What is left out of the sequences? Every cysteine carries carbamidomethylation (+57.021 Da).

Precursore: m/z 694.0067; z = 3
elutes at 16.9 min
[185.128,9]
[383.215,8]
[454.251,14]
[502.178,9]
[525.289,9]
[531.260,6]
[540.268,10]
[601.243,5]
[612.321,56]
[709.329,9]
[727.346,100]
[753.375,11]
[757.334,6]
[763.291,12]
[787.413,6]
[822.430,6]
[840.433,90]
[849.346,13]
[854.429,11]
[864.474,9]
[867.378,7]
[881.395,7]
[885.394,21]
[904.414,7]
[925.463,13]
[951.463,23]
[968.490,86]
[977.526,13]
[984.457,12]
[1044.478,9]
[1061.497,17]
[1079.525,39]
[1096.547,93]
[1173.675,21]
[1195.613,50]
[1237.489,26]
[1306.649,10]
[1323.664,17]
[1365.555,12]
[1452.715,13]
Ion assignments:
b2	185.128
y3	383.215
y4	454.251
QDEE internal	502.178
y5	525.289
y10-NH3++	540.268
y6	612.321
y7-H2O	709.329
y7	727.346
b7	757.334
y8	840.433
b8-H2O	867.378
b8	885.394
y16-NH3++	904.414
y9-NH3	951.463
y9	968.490
b9	984.457
y10-NH3	1079.525
y10	1096.547
y11	1195.613
y12-NH3	1306.649
y12	1323.664
y13	1452.715
Proposed sequence: LAAQDEEQVQQLDSAAAHR (confident, 99%)
PTMs: none
Elemental formula: C85H138N28O33
Theoretical neutral mass: 2078.9981 Da
Explained intensity: 78%
Bond coverage: 12 of 18
From protein: Uncharacterized protein (PPAR00522_LOCUS9588, A0A7S0UW67)
Position in protein: 276-294
Observed mass: 2078.998 Da

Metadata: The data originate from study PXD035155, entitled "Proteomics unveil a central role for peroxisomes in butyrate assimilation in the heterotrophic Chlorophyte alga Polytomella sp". Sample species: Polytomella sp. SAG 198.80. Experimental condition: strain: SAG 198.80; material: cells; medium: HAP medium with acetate (1 gC/L); time: exponential growth phase. The peptides result from digestion with trypsin. Instrument: Q Exactive HF.